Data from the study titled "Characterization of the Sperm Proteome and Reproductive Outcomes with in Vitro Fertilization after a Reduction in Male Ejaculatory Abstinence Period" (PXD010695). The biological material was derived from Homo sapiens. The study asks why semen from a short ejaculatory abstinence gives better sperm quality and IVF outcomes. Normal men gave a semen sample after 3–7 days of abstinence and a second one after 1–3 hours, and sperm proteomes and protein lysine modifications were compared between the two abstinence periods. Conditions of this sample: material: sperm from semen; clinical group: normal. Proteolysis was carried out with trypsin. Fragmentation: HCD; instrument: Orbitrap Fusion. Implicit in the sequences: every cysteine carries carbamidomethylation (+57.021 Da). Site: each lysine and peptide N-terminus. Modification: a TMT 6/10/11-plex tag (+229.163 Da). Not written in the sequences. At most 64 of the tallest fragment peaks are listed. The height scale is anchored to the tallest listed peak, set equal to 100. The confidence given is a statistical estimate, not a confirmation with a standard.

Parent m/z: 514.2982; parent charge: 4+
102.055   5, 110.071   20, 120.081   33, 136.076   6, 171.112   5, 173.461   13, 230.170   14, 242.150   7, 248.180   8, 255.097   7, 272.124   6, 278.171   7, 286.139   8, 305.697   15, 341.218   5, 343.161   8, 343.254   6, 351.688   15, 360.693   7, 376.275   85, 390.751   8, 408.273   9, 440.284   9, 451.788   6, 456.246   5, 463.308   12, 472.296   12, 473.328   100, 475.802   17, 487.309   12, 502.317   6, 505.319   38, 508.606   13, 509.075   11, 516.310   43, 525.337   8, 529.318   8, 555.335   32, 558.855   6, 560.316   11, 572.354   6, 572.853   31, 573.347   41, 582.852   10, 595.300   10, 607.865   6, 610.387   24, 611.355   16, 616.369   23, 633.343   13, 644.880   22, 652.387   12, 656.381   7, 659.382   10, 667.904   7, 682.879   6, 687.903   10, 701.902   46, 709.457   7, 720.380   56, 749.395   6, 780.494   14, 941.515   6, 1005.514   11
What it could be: {"IETM(+15.99)LGDVAVAVHPK": "99%"}
Modified residues: oxidation on M4 | Elemental formula: C86[13C]8H158N20[15N]2O26S | Calculated monoisotopic mass: 2053.1647 Da | Error: -0.5 ppm | Matched intensity: 54% | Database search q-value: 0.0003 | Protein match: Valine--tRNA ligase (VARS1, P26640) | Protein positions: 538-552 | Protein's organism: Homo sapiens | Measured neutral mass: 2053.164 Da | Order not fixed by the main ion series: none
Interpreted peaks: 376.28 is y(1) +K; 473.33 is y(2) +P; 610.39 is y(3) +H; 305.70 is y(3)^2; 709.46 is y(4) +V; 780.49 is y(5) +A; 390.75 is y(5)^2; 440.28 is y(6)^2 +V; 475.80 is y(7)^2 +A; 525.34 is y(8)^2 +V; 582.85 is y(9)^2 +D; 611.36 is y(10)^2 +G; 667.90 is y(11)^2 +L; 343.25 is b(1) +I; 472.30 is b(2) +E; 573.35 is b(3) +T; 720.38 is b(4) +M(+15.99); 1005.51 is b(7) +LGD; 555.34 is b(3)-H2O; 656.38 is b(4)-CH4SO; 941.52 is b(7)-CH4SO; 171.11 is int(LG); 242.15 is int(AVA); 272.12 is int(GDV); 286.14 is int(LGD); 341.22 is int(VAVA); 343.16 is int(GDVA); 102.06 is imm. E; 110.07 is imm. H; 230.17 is tag ion